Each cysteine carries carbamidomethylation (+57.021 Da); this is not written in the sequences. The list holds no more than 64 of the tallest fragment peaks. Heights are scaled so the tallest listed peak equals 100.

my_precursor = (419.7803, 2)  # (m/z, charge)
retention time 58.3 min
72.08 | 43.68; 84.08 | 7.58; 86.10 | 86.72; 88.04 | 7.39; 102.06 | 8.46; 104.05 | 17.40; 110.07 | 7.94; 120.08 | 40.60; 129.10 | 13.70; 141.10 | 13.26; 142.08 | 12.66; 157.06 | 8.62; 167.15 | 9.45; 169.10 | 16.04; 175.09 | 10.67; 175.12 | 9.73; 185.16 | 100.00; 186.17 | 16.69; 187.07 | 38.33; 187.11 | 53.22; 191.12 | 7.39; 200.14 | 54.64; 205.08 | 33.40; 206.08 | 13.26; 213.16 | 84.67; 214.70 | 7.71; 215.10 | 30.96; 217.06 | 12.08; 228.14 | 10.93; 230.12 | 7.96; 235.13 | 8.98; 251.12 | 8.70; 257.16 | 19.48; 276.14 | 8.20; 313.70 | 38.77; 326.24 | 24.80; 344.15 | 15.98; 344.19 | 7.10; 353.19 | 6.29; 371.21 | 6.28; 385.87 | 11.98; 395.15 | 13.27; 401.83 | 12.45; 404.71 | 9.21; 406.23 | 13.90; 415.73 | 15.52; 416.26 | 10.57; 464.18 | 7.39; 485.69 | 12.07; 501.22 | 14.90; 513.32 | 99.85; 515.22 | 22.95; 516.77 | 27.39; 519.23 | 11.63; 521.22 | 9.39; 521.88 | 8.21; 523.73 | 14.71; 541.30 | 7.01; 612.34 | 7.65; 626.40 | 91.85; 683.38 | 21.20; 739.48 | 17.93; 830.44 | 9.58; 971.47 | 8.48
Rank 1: VILPQLR, near certain, 98%
Modifications: none
Formula: C39H71N11O9
Precursor error: +2.9 ppm
Matched intensity: 45%
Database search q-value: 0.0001
Protein match: ABC transporter permease (ugpA, I3R8K5)
Position in protein: 270-276
Protein's organism: Haloferax mediterranei
Measured neutral mass: 837.546 Da
Order not shown by the fragments: Q5-L6
Peak identities:
72.08 | 43.68 (imm(V)); 84.08 | 7.58 (unknown); 86.10 | 86.72 (imm(L/I)); 88.04 | 7.39 (unknown); 102.06 | 8.46 (unknown); 104.05 | 17.40 (unknown); 110.07 | 7.94 (unknown); 120.08 | 40.60 (unknown); 129.10 | 13.70 (unknown); 141.10 | 13.26 (unknown); 142.08 | 12.66 (unknown); 157.06 | 8.62 (unknown); 167.15 | 9.45 (unknown); 169.10 | 16.04 (unknown); 175.09 | 10.67 (unknown); 175.12 | 9.73 (y1); 185.16 | 100.00 (a2); 186.17 | 16.69 (unknown); 187.07 | 38.33 (unknown); 187.11 | 53.22 (unknown); 191.12 | 7.39 (unknown); 200.14 | 54.64 (unknown); 205.08 | 33.40 (unknown); 206.08 | 13.26 (unknown); 213.16 | 84.67 (b2); 214.70 | 7.71 (unknown); 215.10 | 30.96 (unknown); 217.06 | 12.08 (unknown); 228.14 | 10.93 (unknown); 230.12 | 7.96 (unknown); 235.13 | 8.98 (unknown); 251.12 | 8.70 (unknown); 257.16 | 19.48 (y4^2); 276.14 | 8.20 (unknown); 313.70 | 38.77 (y5^2); 326.24 | 24.80 (b3); 344.15 | 15.98 (unknown); 344.19 | 7.10 (unknown); 353.19 | 6.29 (unknown); 371.21 | 6.28 (unknown); 385.87 | 11.98 (unknown); 395.15 | 13.27 (unknown); 401.83 | 12.45 (unknown); 404.71 | 9.21 (unknown); 406.23 | 13.90 (unknown); 415.73 | 15.52 (unknown); 416.26 | 10.57 (y3); 464.18 | 7.39 (unknown); 485.69 | 12.07 (unknown); 501.22 | 14.90 (unknown); 513.32 | 99.85 (y4); 515.22 | 22.95 (unknown); 516.77 | 27.39 (unknown); 519.23 | 11.63 (unknown); 521.22 | 9.39 (unknown); 521.88 | 8.21 (unknown); 523.73 | 14.71 (unknown); 541.30 | 7.01 (unknown); 612.34 | 7.65 (unknown); 626.40 | 91.85 (y5); 683.38 | 21.20 (unknown); 739.48 | 17.93 (y6); 830.44 | 9.58 (unknown); 971.47 | 8.48 (unknown)

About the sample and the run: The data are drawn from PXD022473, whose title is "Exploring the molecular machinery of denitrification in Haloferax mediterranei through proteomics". Sampled organism(s): Haloferax mediterranei ATCC 33500. Sample details: strain: R-4 (ATCC 33500); material: membrane fraction (detergent micelles); genotype: wild type; treatment: anaerobic with 50 mM nitrate (denitrifying); time: 6 days anaerobic incubation; medium: 20% salt water with 0.5% yeast extract; extract: Triton X-100 solubilised membrane proteins; method: reversed-phase peptide LC, positive ESI QTOF, Auto MS/MS. Digestion protease: trypsin. The data were collected using CID fragmentation.